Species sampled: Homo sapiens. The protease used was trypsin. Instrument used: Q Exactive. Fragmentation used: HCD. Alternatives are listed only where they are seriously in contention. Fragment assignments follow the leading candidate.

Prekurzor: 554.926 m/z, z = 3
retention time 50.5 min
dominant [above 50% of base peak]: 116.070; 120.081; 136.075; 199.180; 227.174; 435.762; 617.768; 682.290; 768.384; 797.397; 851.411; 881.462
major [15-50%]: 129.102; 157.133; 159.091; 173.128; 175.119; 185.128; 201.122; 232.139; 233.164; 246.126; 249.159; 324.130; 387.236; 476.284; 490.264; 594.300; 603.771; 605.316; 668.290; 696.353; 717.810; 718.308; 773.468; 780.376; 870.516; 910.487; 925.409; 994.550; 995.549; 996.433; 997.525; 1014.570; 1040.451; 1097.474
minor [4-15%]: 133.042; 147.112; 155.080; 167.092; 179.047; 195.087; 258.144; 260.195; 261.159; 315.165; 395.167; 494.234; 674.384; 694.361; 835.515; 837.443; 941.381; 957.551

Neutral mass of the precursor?
By the relation M = (m/z − 1.00728) × 3, M is 1661.756 Da.

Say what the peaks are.
* 116.070 = y_1
* 315.165 = b_3
* 941.381 = b_8
* 1040.451 = b_9
* 1097.474 = b_10
* 617.768 = b_11^2
* 682.290 = b_12^2
* 717.810 = b_13^2
* 324.130 = internal-GHE
* 395.167 = internal-GHEA
* 120.081 = imm. F
* 133.042 = imm. C(cam)
* 718.308 = b_13^2 isotope

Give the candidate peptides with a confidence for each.
#1 KGETFSC(cam)MVGHEALP (almost certain)

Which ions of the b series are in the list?
b3, b8, b9, b10, b11, b12 and b13.

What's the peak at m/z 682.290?
The peak at m/z 682.290 comes from b_12^2, that is, the first 12 residues (KGETFSCMVGHE), charge 2+.